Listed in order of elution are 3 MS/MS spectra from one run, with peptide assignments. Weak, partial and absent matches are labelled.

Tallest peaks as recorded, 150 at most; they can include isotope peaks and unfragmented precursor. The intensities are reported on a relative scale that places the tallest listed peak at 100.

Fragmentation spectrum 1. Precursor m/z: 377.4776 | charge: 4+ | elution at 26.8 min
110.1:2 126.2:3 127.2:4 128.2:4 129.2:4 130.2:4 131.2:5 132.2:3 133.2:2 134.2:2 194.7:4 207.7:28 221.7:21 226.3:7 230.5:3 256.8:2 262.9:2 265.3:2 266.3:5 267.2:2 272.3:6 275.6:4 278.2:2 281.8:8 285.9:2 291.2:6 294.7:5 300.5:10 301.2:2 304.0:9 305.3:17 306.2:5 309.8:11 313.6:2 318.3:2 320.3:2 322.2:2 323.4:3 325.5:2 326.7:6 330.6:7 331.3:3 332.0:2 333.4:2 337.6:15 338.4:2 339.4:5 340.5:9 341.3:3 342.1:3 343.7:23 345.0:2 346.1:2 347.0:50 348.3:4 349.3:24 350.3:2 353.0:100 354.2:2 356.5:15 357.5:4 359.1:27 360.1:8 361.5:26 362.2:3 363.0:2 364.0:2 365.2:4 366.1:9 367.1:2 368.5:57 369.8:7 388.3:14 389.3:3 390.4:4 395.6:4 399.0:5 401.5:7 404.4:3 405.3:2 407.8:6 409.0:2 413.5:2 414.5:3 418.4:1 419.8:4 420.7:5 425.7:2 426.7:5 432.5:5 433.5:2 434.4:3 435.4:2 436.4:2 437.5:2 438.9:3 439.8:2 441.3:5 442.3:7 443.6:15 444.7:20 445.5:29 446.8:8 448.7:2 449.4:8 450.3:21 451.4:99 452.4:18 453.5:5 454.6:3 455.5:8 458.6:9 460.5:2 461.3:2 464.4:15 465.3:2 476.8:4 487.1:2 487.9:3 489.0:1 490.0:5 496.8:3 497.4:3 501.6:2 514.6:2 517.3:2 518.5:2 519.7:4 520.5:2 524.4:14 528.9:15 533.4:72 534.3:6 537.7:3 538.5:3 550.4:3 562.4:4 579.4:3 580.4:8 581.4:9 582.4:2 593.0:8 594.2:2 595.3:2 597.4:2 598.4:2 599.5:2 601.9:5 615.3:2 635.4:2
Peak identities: y1 +K(tmtpro) = 451.4; y2 +E = 580.4; y6(2+) = 533.4; b1 +(tmtpro)-H = 442.3; b1(2+) = 221.7; b5(2+) = 464.4; b6(2+) +E = 528.9; b6(3+) = 353.0; b5-18(2+) = 455.5; y1 isotope = 452.4
Possible sequences: {"(tmtpro)-HSRELEK(tmtpro)": 0.75}

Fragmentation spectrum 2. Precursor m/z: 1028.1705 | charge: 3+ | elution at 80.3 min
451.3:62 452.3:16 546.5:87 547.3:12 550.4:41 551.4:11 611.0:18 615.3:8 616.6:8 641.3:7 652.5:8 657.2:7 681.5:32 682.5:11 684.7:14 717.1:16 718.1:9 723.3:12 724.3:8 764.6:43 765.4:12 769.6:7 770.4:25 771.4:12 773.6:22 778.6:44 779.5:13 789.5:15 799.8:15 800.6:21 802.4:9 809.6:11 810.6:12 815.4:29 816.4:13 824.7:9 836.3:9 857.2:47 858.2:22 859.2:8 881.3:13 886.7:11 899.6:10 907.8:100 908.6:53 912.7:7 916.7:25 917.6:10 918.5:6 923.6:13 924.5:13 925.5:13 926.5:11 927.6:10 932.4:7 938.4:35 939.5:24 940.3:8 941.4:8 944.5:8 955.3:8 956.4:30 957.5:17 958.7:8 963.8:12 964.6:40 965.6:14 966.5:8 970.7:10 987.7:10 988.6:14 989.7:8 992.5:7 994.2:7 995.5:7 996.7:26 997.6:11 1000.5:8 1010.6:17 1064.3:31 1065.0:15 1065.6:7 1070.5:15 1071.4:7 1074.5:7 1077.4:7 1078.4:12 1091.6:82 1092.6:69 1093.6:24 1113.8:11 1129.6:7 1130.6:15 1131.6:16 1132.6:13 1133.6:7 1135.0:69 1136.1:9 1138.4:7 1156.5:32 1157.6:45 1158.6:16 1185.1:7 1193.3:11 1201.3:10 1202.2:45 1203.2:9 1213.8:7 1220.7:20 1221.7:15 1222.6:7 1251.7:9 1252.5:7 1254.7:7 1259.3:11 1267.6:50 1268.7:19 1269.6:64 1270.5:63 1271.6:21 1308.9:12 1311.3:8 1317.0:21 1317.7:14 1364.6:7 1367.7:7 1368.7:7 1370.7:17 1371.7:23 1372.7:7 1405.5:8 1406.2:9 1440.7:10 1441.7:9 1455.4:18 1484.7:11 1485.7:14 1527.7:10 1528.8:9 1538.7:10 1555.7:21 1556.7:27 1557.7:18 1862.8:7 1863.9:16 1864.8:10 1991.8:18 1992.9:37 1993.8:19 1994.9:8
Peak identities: no assignments
Possible sequences: none found

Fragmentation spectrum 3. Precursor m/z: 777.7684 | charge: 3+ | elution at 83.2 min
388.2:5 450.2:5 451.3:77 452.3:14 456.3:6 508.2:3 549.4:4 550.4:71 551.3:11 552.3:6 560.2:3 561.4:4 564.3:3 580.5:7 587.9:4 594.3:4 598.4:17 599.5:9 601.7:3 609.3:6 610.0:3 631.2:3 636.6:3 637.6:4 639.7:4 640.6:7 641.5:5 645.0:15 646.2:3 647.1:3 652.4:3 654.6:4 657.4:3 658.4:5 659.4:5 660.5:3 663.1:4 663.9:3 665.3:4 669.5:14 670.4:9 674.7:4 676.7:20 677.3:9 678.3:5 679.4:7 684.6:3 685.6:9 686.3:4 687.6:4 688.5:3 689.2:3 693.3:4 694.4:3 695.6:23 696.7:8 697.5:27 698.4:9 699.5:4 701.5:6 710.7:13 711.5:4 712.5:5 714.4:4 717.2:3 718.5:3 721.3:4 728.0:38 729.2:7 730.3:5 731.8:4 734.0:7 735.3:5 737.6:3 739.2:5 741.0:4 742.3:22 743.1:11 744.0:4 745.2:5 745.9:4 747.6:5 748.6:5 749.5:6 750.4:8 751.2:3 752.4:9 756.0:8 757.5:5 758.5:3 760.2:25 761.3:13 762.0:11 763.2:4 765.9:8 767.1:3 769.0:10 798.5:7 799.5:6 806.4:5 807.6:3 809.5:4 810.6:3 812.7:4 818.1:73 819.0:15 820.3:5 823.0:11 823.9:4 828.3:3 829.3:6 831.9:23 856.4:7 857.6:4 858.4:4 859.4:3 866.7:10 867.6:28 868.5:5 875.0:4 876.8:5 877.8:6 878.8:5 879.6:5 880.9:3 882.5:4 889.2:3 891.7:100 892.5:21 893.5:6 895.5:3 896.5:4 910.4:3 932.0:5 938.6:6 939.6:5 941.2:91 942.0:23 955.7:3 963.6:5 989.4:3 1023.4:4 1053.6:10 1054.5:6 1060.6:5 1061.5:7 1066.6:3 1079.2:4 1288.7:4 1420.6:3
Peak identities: y1 +K(tmtpro) = 451.3; y2 +V = 550.4; b4 = 456.3; b10 = 1053.6; b15(2+) = 818.1; b16(2+) +F = 891.7; b17(2+) +V = 941.2; b14-18(2+) = 752.4; y3 or y9(2+) = 697.5; y1 isotope = 452.3; y2 isotope = 551.3; b10 isotope = 1054.5
Possible sequences: {"(ac)-SGLRPGTQVDPEIELFVK(tmtpro)": 0.85}
Mods: acetylation on the N-terminus and a TMTpro tag on K18
Cleavages seen: 5 of 17
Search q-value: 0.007
Protein: Chloride intracellular channel protein 2 (CLIC2, O15247)
Residues: 2-19
Protein's organism: Homo sapiens
Stretches of unproven order: S1-R4, P5-D10, P11-L15

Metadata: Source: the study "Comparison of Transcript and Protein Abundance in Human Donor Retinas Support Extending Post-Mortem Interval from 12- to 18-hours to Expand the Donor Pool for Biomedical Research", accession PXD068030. The sample derives from Homo sapiens. Experimental condition: material: retina (macular punch inferior to fovea); mixed in multiplex: post-mortem interval 12 h and 18 h, 7 donors; fraction: high pH fraction 22% acetonitrile. Digestion protease: trypsin. Run on Orbitrap Eclipse, fragmented with CID. Fragment m/z values are accurate only to about 0.5.